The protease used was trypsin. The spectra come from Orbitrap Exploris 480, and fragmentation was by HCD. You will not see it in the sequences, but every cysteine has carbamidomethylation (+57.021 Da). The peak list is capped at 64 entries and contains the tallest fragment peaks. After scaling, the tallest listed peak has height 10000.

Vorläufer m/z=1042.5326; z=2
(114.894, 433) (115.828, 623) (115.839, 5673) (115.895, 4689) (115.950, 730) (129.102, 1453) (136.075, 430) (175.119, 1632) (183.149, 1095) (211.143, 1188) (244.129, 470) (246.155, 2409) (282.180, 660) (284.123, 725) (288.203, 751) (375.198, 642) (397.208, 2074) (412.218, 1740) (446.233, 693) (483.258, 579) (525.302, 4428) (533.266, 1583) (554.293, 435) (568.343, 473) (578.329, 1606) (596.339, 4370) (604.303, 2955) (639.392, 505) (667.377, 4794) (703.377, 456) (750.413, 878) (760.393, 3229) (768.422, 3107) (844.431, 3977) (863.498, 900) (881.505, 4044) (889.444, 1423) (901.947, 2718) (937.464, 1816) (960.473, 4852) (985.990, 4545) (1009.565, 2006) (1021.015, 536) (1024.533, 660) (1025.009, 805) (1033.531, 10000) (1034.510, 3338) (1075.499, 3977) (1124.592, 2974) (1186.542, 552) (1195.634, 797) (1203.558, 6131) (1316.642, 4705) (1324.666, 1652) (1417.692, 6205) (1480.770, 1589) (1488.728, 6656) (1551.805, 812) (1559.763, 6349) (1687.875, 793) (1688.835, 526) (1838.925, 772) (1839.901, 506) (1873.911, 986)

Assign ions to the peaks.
{"y1": 175.119, "a2": 183.149, "b2": 211.143, "internal DK": 244.129, "y2": 246.155, "b3": 282.180, "internal PAD": 284.123, "y3": 375.198, "b4": 397.208, "internal PADK": 412.218, "y4": 446.233, "internal PADKA": 483.258, "b5": 525.302, "y5": 533.266, "internal PADKAA": 554.293, "a6": 568.343, "b6-H2O": 578.329, "b6": 596.339, "y6": 604.303, "b7": 667.377, "y7": 703.377, "b8-H2O": 750.413, "y8": 760.393, "b8": 768.422, "y17++": 844.431, "b9-H2O": 863.498, "b9": 881.505, "y9": 889.444, "y18++": 901.947, "y19++": 937.464, "y10": 960.473, "y20++": 985.990, "b10": 1009.565, "precursor-H2O++": 1033.531, "y11": 1075.499, "b11": 1124.592, "b12": 1195.634, "y12": 1203.558, "y13": 1316.642, "b13": 1324.666, "y14": 1417.692, "b15": 1480.770, "y15": 1488.728, "b16": 1551.805, "y16": 1559.763, "b19": 1838.925, "y19": 1873.911}

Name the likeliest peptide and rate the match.
LPADKAATLQDAEGVASAEAR (99%)

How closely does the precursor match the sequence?
Calculated m/z: 1042.5346; error: -1.9 ppm.